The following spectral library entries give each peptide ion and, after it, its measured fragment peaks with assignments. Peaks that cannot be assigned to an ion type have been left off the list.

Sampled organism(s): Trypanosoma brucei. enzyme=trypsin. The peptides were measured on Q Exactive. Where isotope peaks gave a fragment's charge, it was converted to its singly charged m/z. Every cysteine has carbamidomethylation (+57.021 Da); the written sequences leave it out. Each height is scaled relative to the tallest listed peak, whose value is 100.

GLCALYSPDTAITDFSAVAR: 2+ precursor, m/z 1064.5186
120.08 | 18.4 (F immonium)
133.04 | 16.2 (C(cam) immonium)
136.08 | 9.6 (Y immonium)
171.11 | 2.9 (b2)
175.12 | 30.5 (y1)
232.07 | 5.3 (internal CA)
331.14 | 16.4 (b3)
345.16 | 6.8 (internal LCA)
402.18 | 30.8 (b4)
487.27 | 13.2 (a5)
515.26 | 12.4 (b5)
650.36 | 15.5 (y6)
765.36 | 8.5 (b7)
866.43 | 13.6 (y8)
979.52 | 5.1 (y9)
1363.69 | 100.0 (y13)
1450.72 | 49.2 (y14)
1613.76 | 40.5 (y15)
P(correct): 99%